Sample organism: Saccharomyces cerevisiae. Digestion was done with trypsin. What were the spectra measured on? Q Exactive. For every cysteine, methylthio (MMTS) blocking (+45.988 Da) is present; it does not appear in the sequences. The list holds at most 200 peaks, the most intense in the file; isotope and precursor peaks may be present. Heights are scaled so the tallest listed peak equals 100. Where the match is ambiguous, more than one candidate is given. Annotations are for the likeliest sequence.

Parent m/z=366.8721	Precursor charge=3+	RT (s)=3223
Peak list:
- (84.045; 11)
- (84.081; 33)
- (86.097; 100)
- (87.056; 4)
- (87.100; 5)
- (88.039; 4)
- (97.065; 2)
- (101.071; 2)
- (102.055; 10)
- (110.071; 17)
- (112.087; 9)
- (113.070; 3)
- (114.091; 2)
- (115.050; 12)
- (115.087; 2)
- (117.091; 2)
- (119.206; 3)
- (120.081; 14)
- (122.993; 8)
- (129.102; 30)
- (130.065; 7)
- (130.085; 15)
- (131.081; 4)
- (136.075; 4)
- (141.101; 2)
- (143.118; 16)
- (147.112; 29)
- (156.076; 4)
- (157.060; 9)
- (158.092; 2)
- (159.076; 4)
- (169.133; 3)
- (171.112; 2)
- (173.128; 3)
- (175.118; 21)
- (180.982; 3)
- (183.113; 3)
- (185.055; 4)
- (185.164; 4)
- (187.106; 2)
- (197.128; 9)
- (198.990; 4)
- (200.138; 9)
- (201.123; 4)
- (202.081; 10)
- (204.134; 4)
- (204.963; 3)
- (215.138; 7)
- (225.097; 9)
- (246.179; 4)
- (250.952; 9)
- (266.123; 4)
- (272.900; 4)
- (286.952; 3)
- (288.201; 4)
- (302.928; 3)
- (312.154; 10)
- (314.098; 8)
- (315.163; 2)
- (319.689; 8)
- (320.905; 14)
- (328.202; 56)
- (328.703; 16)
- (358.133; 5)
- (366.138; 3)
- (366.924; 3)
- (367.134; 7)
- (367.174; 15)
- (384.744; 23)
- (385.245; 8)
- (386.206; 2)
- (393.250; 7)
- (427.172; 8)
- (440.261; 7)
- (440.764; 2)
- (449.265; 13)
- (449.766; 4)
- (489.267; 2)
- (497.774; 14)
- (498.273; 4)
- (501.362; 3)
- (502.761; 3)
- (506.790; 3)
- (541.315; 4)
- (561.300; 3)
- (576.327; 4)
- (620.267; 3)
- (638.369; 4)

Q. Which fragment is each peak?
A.
m/z 86.10: imm. L/I
m/z 328.20: y5++
m/z 384.74: y6++
m/z 175.12: y1+
m/z 328.70: y5++ iso1
m/z 497.77: y8-NH3++
m/z 449.27: y7++
m/z 84.05: imm. E-H2O
m/z 102.06: imm. E
m/z 202.08: b2+
m/z 112.09: imm. R-NH3
m/z 319.69: y5-NH3++
m/z 385.25: y6++ iso1
m/z 314.10: b3-NH3+
m/z 440.26: y7-H2O++
m/z 87.10: imm. L/I iso1
m/z 87.06: imm. N
m/z 449.77: y7++ iso1
m/z 638.37: y5-NH3+
m/z 185.06: b2-NH3+
m/z 498.27: y8-NH3++ iso1
m/z 541.32: y4-NH3+
m/z 440.76: y7-H2O++ iso1
m/z 158.09: y1-NH3+

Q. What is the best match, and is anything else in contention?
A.
1. SNELPNLRR - 0.98